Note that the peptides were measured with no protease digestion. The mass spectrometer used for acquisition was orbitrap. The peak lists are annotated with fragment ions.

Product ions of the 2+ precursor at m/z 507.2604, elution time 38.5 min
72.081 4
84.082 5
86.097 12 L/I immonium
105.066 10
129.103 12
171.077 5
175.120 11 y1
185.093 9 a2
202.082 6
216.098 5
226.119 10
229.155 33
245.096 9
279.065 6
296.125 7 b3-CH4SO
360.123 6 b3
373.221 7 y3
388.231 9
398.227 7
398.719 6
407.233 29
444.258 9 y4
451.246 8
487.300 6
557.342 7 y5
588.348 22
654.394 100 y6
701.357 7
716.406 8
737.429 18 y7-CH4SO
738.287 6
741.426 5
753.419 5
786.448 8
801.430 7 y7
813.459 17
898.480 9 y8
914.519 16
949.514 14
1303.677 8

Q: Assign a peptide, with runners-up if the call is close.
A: DPM[+15.9949]PLAPTR
Estimated probability: 0.99